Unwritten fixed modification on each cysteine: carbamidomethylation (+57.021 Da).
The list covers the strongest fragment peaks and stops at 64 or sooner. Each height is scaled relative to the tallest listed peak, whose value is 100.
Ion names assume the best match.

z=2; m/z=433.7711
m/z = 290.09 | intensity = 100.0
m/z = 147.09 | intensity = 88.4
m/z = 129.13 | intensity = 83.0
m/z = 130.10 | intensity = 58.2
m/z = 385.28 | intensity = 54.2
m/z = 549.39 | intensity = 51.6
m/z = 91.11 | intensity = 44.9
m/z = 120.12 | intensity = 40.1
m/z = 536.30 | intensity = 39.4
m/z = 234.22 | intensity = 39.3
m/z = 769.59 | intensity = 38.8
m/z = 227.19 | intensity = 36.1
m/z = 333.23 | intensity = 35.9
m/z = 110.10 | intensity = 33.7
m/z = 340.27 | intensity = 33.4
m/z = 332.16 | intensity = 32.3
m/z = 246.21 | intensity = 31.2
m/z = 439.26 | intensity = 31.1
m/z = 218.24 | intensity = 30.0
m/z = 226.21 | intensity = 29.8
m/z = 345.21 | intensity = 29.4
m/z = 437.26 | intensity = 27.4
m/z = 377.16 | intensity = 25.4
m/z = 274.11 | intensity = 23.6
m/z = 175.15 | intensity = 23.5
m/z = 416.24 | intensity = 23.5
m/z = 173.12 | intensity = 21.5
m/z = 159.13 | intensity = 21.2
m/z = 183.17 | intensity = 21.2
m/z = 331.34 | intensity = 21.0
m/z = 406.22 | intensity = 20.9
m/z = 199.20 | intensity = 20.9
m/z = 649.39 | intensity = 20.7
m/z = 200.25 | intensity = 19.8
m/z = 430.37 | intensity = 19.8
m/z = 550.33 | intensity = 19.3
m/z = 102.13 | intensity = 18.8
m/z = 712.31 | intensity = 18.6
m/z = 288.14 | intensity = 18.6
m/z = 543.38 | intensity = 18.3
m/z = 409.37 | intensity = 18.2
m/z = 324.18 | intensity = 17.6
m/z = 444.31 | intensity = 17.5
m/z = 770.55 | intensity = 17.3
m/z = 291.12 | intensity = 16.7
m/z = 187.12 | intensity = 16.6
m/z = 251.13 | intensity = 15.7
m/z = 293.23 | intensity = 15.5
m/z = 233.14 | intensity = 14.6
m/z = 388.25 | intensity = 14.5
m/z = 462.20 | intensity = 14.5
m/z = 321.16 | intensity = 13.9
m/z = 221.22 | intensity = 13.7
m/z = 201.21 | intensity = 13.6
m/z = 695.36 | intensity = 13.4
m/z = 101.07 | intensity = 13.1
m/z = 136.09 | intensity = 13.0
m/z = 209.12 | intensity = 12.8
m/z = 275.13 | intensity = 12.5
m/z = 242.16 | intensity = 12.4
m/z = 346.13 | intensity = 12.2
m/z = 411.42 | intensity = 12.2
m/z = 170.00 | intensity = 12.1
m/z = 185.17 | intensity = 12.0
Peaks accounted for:
| m/z | ion |
|---|---|
| 147.09 | y(1) +K |
| 246.21 | y(2) +V |
| 430.37 | y(4) +LA |
| 227.19 | b(2) +EP |
| 340.27 | b(3) +L |
| 437.26 | b(4) +P |
| 129.13 | y(1)-H2O |
| 209.12 | b(2)-H2O |
| 102.13 | a(1) |
| 199.20 | a(2) |
Hits:
1. EPLPLAVK - 70%
2. PELPLAVK - 25%
Neutral mass: 865.528 Da

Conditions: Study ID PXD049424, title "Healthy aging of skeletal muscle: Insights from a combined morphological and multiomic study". In terms of species, the sample is from Homo sapiens. Recorded for this sample: material: skeletal muscle biopsy; clinical group: healthy (no neuromuscular disorder); extract: whole tissue protein lysate, tryptic digest. Protease for the digest: trypsin. Instrument = Orbitrap Fusion Lumos; fragmentation = HCD. MS2 resolution: low (0.5 m/z tolerance).